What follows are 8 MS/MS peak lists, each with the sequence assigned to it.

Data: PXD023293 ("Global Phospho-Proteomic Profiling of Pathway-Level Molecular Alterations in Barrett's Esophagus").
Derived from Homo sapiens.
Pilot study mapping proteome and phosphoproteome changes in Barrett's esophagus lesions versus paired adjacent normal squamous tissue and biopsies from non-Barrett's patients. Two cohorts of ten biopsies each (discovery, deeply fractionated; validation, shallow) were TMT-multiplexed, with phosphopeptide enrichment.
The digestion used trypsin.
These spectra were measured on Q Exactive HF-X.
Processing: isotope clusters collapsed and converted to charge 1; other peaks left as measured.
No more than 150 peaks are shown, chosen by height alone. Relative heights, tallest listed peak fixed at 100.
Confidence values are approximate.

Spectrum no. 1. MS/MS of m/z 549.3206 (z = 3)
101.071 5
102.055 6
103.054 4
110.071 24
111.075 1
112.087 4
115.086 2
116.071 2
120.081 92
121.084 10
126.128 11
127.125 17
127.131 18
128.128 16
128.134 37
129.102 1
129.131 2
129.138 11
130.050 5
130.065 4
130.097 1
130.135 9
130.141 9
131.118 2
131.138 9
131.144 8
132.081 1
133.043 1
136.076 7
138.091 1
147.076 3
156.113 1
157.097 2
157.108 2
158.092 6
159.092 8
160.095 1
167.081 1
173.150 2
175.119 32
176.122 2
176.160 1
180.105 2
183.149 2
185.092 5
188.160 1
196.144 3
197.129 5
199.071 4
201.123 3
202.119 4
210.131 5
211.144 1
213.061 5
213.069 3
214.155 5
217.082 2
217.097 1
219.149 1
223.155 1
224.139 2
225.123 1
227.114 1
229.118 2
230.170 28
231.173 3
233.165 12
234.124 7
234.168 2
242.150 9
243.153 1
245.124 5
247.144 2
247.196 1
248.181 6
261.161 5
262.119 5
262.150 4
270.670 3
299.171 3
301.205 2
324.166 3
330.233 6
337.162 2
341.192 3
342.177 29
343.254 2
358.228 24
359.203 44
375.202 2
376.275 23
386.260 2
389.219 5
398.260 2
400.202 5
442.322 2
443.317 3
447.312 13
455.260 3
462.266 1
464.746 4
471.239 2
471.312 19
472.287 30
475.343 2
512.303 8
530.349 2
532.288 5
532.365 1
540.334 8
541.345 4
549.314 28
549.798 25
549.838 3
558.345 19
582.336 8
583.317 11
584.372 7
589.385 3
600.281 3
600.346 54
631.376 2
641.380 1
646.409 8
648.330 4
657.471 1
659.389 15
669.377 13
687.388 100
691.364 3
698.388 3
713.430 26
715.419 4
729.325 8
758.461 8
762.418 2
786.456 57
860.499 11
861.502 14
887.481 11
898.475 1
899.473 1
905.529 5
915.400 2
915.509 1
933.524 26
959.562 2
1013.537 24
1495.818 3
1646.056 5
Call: (+229.16)-QLSEVFIQLPSR
Match confidence: almost certain, 99%
Fragment ions:
- 101.07: imm Q
- 102.06: imm E
- 112.09: imm R-NH3
- 120.08: imm F
- 121.08: imm F M+1
- 126.13: tag reporter
- 127.13: tag reporter
- 127.13: tag reporter
- 128.13: tag reporter
- 128.13: tag reporter
- 129.13: tag reporter
- 129.14: tag reporter
- 130.14: tag reporter
- 130.14: tag reporter
- 131.14: tag reporter
- 131.14: tag reporter
- 157.10: PS-CO internal
- 157.11: y1-H2O
- 158.09: y1-NH3
- 167.08: PS-H2O internal
- 175.12: y1
- 176.12: y1 M+1
- 180.11: y3 2+
- 183.15: LP-CO internal
- 185.09: PS internal
- 199.07: SE-H2O internal
- 201.12: LS internal
- 211.14: LP internal
- 214.16: IQ-CO internal
- 217.08: SE internal
- 219.15: VF-CO internal
- 229.12: EV internal
- 230.17: whole tag
- 231.17: whole tag M+1
- 233.17: FI-CO internal
- 234.17: FI-CO internal M+1
- 242.15: IQ internal
- 243.15: IQ internal M+1
- 245.12: y2-NH3
- 247.14: VF internal
- 261.16: FI internal
- 262.15: y2
- 330.23: a1
- 341.19: y3-H2O
- 342.18: y3-NH3
- 358.23: b1
- 359.20: y3
- 389.22: FIQ internal
- 443.32: a2
- 455.26: y4-NH3
- 471.31: b2
- 472.29: y4
- 530.35: a3
- 540.33: b3-H2O
- 558.35: b3
- 582.34: y5-H2O
- 583.32: y5-NH3
- 600.35: y5
- 659.39: a4
- 669.38: b4-H2O
- 687.39: b4
- 713.43: y6
- 758.46: a5
- 786.46: b5
- 860.50: y7
- 905.53: a6
- 915.51: b6-H2O
- 933.52: b6
- 959.56: y8

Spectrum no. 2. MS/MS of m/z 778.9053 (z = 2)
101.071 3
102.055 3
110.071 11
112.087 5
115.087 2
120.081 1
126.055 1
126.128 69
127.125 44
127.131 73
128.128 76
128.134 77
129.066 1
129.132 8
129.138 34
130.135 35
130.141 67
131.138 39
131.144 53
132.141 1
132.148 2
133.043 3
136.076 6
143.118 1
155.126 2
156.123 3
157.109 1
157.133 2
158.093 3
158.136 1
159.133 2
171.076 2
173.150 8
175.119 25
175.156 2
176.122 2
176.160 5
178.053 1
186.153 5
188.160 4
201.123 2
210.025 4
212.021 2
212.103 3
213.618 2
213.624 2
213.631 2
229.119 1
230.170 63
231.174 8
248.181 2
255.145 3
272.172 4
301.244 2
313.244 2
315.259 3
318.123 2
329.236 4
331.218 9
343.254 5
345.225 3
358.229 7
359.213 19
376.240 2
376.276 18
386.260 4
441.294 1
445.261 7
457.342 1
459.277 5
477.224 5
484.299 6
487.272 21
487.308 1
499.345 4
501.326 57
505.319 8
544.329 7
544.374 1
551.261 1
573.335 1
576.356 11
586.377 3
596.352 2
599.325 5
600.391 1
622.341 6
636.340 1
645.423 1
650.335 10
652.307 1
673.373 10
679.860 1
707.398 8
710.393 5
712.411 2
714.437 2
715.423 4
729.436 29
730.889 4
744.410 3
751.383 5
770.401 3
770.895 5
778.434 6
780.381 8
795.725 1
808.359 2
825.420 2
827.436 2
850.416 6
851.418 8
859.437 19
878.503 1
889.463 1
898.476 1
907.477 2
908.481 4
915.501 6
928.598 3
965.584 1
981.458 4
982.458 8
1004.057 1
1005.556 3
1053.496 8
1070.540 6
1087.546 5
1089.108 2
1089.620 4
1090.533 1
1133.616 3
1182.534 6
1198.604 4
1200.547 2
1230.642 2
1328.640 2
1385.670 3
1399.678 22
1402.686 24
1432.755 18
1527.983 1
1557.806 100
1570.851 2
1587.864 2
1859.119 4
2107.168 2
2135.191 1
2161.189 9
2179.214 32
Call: (+229.16)-EQYEAMAEK(+229.16)
Match confidence: almost certain, 99%
Fragment ions:
- 101.07: imm Q
- 102.06: imm E
- 126.13: tag reporter
- 127.13: tag reporter
- 127.13: tag reporter
- 128.13: tag reporter
- 128.13: tag reporter
- 129.13: tag reporter
- 129.14: tag reporter
- 130.14: tag reporter
- 130.14: tag reporter
- 131.14: tag reporter
- 131.14: tag reporter
- 132.14: tag reporter M+1
- 132.15: tag reporter M+1
- 136.08: imm Y
- 230.17: whole tag
- 231.17: whole tag M+1
- 331.22: a1
- 359.21: b1
- 376.28: y1
- 459.28: a2
- 487.27: b2
- 487.31: y2-H2O
- 505.32: y2
- 576.36: y3
- 622.34: a3
- 650.34: b3
- 707.40: y4
- 850.42: b5
- 889.46: y6-H2O
- 907.48: y6
- 981.46: b6
- 1070.54: y7
- 1198.60: y8

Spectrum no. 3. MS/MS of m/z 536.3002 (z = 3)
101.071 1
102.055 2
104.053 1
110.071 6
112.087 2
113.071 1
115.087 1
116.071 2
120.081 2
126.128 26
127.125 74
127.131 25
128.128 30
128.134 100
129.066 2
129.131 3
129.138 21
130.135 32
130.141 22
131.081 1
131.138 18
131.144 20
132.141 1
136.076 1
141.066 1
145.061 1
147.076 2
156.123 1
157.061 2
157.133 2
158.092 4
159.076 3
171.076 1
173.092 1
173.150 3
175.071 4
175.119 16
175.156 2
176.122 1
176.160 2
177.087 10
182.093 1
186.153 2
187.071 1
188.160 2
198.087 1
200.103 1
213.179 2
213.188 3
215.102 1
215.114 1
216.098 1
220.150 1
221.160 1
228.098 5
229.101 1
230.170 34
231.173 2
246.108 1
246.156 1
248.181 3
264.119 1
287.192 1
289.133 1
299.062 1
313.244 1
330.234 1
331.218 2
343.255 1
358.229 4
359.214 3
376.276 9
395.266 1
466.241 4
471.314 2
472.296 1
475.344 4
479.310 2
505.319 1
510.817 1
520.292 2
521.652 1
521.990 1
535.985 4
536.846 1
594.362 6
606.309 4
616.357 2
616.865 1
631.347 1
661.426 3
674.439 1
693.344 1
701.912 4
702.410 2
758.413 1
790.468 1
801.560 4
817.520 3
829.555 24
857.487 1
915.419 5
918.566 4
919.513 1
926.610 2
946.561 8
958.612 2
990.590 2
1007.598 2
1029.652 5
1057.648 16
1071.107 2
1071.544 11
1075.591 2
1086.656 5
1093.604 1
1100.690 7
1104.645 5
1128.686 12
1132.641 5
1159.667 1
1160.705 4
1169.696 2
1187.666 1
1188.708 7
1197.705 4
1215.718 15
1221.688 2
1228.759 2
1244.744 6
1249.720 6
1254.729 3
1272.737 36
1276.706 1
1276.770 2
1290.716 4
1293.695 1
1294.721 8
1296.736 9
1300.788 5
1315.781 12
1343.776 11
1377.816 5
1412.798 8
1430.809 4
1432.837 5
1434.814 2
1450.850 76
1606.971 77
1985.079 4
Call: (+229.16)-ELK(+229.16)PMASGASSA
Match confidence: almost certain, 99%
Fragment ions:
- 102.06: imm E
- 104.05: imm M
- 126.13: tag reporter
- 127.13: tag reporter
- 127.13: tag reporter
- 128.13: tag reporter
- 128.13: tag reporter
- 129.13: tag reporter
- 129.14: tag reporter
- 130.14: tag reporter
- 130.14: tag reporter
- 131.14: tag reporter
- 131.14: tag reporter
- 132.14: tag reporter M+1
- 159.08: y2-H2O
- 177.09: y2
- 198.09: ASG-H2O internal
- 216.10: ASG internal
- 230.17: whole tag
- 231.17: whole tag M+1
- 246.11: y3-H2O
- 264.12: y3
- 331.22: a1
- 359.21: b1
- 472.30: b2
- 801.56: a3
- 829.56: b3
- 926.61: b4
- 1029.65: a5
- 1057.65: b5
- 1100.69: a6
- 1128.69: b6
- 1197.71: b7-H2O
- 1215.72: b7
- 1244.74: a8
- 1254.73: b8-H2O
- 1272.74: b8
- 1315.78: a9
- 1343.78: b9
- 1412.80: b10-H2O
- 1430.81: b10

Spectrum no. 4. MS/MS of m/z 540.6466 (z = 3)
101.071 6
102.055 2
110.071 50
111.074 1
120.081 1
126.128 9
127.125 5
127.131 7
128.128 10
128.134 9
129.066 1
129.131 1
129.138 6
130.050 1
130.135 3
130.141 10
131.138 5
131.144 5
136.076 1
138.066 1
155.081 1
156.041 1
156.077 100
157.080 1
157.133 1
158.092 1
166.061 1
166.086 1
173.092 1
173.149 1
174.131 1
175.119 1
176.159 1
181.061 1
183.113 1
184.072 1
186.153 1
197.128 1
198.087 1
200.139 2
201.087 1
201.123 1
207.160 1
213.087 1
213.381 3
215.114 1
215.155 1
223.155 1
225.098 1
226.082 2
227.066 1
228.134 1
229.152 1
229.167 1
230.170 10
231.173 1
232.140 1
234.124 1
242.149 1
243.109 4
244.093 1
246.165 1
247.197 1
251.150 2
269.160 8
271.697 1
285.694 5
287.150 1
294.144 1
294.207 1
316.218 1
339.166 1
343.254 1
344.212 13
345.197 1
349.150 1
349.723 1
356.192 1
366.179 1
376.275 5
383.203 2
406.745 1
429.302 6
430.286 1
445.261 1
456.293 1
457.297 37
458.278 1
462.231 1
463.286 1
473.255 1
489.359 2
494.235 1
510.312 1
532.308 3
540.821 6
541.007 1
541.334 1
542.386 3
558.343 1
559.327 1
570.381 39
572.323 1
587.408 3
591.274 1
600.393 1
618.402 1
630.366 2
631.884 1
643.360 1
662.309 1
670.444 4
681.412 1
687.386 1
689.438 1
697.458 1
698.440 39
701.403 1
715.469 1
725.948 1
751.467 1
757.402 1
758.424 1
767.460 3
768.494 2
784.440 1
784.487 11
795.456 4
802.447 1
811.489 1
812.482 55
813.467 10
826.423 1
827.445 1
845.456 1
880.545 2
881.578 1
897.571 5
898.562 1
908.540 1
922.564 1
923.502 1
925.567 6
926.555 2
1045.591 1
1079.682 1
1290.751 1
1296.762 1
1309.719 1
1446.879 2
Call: (+229.16)-VETAATEAELK(+229.16)
Match confidence: highly likely, 90%
Fragment ions:
- 102.06: imm E
- 126.13: tag reporter
- 127.13: tag reporter
- 127.13: tag reporter
- 128.13: tag reporter
- 128.13: tag reporter
- 129.13: tag reporter
- 129.14: tag reporter
- 130.14: tag reporter
- 130.14: tag reporter
- 131.14: tag reporter
- 131.14: tag reporter
- 230.17: whole tag
- 231.17: whole tag M+1
- 376.28: y1
- 430.29: a2
- 458.28: b2
- 489.36: y2
- 559.33: b3
- 600.39: y3-H2O
- 618.40: y3
- 630.37: b4
- 689.44: y4
- 701.40: b5
- 784.44: b6-H2O
- 802.45: b6

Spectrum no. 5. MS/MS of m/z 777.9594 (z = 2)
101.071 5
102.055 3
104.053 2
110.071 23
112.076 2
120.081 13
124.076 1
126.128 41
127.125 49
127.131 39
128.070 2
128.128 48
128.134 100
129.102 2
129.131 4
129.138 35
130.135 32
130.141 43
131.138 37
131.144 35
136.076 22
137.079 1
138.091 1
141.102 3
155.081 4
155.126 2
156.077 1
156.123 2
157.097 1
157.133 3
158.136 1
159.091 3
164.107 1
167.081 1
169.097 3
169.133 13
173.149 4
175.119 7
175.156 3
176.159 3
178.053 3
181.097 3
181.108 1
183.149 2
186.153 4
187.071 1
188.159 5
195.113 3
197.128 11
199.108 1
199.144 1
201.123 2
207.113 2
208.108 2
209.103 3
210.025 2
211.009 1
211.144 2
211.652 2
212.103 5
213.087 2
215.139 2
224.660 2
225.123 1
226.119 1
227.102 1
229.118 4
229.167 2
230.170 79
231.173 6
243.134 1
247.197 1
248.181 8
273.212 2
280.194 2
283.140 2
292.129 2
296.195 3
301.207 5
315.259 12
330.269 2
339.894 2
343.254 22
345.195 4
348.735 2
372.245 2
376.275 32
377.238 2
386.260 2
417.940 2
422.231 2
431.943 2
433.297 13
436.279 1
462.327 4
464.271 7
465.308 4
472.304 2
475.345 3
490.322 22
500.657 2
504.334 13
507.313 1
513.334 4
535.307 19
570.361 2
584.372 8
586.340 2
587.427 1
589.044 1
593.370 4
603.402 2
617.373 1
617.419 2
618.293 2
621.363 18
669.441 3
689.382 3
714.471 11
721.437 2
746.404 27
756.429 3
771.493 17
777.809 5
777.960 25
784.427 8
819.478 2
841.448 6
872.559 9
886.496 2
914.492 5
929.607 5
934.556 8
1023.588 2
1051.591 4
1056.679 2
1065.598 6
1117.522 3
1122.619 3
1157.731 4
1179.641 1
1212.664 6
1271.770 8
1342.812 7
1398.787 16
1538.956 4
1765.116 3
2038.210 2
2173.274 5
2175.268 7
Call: (+229.16)-LFMYGPLAGK(+229.16)
Match confidence: almost certain, 99%
Fragment ions:
- 104.05: imm M
- 120.08: imm F
- 126.13: tag reporter
- 127.13: tag reporter
- 127.13: tag reporter
- 128.13: tag reporter
- 128.13: tag reporter
- 129.13: tag reporter
- 129.14: tag reporter
- 130.14: tag reporter
- 130.14: tag reporter
- 131.14: tag reporter
- 131.14: tag reporter
- 136.08: imm Y
- 137.08: imm Y M+1
- 230.17: whole tag
- 231.17: whole tag M+1
- 315.26: a1
- 343.25: b1
- 376.28: y1
- 433.30: y2
- 462.33: a2
- 490.32: b2
- 504.33: y3
- 593.37: a3
- 617.42: y4
- 621.36: b3
- 714.47: y5
- 756.43: a4
- 771.49: y6
- 777.96: parent 2+
- 784.43: b4
- 841.45: b5
- 934.56: y7
- 1023.59: a7
- 1051.59: b7
- 1065.60: y8
- 1122.62: b8
- 1179.64: b9
- 1212.66: y9

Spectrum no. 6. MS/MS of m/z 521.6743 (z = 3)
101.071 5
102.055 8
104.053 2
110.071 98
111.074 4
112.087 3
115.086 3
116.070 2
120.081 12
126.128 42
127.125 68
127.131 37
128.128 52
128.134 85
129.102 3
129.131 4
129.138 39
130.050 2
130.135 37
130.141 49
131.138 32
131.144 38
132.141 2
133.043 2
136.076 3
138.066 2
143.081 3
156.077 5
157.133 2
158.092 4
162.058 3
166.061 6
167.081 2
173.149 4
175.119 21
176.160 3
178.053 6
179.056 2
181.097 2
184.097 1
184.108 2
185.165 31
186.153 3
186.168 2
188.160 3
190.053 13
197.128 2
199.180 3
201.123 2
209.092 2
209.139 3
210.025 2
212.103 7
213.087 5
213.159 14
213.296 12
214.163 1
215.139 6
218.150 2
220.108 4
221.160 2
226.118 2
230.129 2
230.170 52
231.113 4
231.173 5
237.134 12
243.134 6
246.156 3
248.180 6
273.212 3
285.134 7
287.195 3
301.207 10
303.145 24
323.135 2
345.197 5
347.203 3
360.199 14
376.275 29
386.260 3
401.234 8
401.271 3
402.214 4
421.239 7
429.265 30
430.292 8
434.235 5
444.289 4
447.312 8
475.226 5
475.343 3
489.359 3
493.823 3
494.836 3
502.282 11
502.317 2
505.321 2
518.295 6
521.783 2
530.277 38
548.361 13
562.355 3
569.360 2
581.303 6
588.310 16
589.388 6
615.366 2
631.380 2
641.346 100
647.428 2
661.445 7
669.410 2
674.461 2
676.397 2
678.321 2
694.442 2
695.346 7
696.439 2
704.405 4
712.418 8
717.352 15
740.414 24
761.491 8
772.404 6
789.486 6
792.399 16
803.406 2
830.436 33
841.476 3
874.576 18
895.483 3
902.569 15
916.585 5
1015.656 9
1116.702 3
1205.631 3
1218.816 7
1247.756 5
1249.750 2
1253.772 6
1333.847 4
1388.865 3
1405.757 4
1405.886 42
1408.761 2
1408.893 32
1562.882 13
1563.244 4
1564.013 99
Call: (+229.16)-DK(+229.16)SLITAK(+229.16)
Match confidence: highly likely, 90%
Fragment ions:
- 126.13: tag reporter
- 127.13: tag reporter
- 127.13: tag reporter
- 128.13: tag reporter
- 128.13: tag reporter
- 129.13: tag reporter
- 129.14: tag reporter
- 130.14: tag reporter
- 130.14: tag reporter
- 131.14: tag reporter
- 131.14: tag reporter
- 132.14: tag reporter M+1
- 230.17: whole tag
- 231.17: whole tag M+1
- 345.20: b1
- 376.28: y1
- 447.31: y2
- 548.36: y3
- 661.45: y4
- 674.46: a2
- 761.49: a3
- 789.49: b3
- 874.58: a4
- 902.57: b4
- 1015.66: b5
- 1116.70: b6
- 1218.82: y7

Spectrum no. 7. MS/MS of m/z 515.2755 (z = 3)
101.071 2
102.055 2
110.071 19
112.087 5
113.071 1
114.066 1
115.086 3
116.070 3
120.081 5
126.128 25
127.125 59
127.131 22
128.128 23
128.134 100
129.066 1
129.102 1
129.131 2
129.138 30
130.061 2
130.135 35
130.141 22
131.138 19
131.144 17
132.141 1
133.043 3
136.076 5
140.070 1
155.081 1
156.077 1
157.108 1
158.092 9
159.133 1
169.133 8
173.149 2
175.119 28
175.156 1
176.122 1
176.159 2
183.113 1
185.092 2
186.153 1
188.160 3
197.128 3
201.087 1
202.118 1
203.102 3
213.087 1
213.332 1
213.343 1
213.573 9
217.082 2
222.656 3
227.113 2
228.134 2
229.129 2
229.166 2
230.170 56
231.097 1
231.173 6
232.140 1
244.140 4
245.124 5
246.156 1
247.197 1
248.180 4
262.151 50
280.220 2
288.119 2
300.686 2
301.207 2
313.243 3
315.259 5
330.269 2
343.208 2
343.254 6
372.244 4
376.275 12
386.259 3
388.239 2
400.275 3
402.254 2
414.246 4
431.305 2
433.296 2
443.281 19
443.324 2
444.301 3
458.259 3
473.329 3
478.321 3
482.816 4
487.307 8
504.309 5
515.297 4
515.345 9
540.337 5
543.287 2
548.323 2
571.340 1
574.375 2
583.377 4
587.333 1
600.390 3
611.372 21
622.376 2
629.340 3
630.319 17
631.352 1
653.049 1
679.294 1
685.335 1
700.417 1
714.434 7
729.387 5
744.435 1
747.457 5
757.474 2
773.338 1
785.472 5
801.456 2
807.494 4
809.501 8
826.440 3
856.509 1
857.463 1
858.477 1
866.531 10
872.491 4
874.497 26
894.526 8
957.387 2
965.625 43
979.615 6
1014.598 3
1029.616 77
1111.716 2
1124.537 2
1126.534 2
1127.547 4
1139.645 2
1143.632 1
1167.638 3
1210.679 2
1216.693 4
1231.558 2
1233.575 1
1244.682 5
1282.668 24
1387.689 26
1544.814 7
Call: (+229.16)-K(+229.16)C(+57.02)FLC(+57.02)DSR
Match confidence: highly likely, 90%
Also possible: (+229.16)-K(+229.16)C(+57.02)FIC(+57.02)DSR [less likely, 10%]
The I/L forms fit the peaks equally well.
Fragment ions, taking the likeliest candidate:
- 112.09: imm R-NH3
- 120.08: imm F
- 126.13: tag reporter
- 127.13: tag reporter
- 127.13: tag reporter
- 128.13: tag reporter
- 128.13: tag reporter
- 129.13: tag reporter
- 129.14: tag reporter
- 130.14: tag reporter
- 130.14: tag reporter
- 131.14: tag reporter
- 131.14: tag reporter
- 132.14: tag reporter M+1
- 133.04: imm C(cam)
- 157.11: y1-H2O
- 158.09: y1-NH3
- 175.12: y1
- 176.12: y1 M+1
- 230.17: whole tag
- 231.17: whole tag M+1
- 244.14: y2-H2O
- 245.12: y2-NH3
- 262.15: y2
- 504.31: b4 2+
- 747.46: b2
- 866.53: a3
- 894.53: b3
- 957.39: y7
- 1139.65: a5
- 1167.64: b5
- 1282.67: b6

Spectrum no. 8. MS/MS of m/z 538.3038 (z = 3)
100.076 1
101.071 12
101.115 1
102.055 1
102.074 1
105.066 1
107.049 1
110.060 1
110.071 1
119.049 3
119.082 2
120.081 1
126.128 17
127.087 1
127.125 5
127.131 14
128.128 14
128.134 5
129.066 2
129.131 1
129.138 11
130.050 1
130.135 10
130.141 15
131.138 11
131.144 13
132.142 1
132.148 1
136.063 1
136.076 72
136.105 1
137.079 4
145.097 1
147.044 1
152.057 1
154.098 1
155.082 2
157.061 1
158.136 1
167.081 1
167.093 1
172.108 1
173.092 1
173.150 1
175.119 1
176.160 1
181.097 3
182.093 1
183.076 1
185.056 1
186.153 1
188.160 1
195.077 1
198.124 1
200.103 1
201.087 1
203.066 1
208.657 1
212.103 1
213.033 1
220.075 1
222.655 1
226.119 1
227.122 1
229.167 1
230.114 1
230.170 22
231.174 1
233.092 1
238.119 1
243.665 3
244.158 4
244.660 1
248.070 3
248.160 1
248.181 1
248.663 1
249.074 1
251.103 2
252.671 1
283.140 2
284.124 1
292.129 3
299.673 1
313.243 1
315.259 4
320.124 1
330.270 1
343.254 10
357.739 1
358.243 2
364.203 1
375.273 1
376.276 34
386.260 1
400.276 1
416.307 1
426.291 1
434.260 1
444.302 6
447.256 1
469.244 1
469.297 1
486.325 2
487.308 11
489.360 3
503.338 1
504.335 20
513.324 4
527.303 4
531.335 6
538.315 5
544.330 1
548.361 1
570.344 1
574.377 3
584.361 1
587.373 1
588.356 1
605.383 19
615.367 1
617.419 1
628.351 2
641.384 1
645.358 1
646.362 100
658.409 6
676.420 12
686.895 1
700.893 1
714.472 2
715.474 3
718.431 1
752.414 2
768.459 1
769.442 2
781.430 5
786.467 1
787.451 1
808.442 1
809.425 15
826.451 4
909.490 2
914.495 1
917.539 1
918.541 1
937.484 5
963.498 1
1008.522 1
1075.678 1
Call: (+229.16)-ITSDYQATQK(+229.16)
Match confidence: almost certain, 99%
Fragment ions:
- 101.07: imm Q
- 102.07: imm Q M+1
- 126.13: tag reporter
- 127.13: tag reporter
- 127.13: tag reporter
- 128.13: tag reporter
- 128.13: tag reporter
- 129.13: tag reporter
- 129.14: tag reporter
- 130.14: tag reporter
- 130.14: tag reporter
- 131.14: tag reporter
- 131.14: tag reporter
- 132.14: tag reporter M+1
- 132.15: tag reporter M+1
- 136.08: imm Y
- 137.08: imm Y M+1
- 145.10: AT-CO internal
- 155.08: AT-H2O internal
- 172.11: QA-CO internal
- 173.09: AT internal
- 185.06: SD-H2O internal
- 200.10: QA internal
- 203.07: SD internal
- 212.10: TQ-H2O internal
- 230.11: TQ internal
- 230.17: whole tag
- 231.17: whole tag M+1
- 244.16: y2-NH3 2+
- 244.66: y2-NH3 2+ M+1
- 252.67: y2 2+
- 292.13: YQ internal
- 315.26: a1
- 343.25: b1
- 376.28: y1
- 416.31: a2
- 426.29: b2-H2O
- 444.30: b2
- 486.33: y2-H2O
- 487.31: y2-NH3
- 503.34: a3
- 504.34: y2
- 513.32: b3-H2O
- 531.34: b3
- 587.37: y3-H2O
- 588.36: y3-NH3
- 605.38: y3
- 628.35: b4-H2O
- 646.36: b4
- 658.41: y4-H2O
- 676.42: y4
- 781.43: a5
- 786.47: y5-H2O
- 787.45: y5-NH3
- 809.43: b5
- 909.49: a6
- 937.48: b6
- 1008.52: b7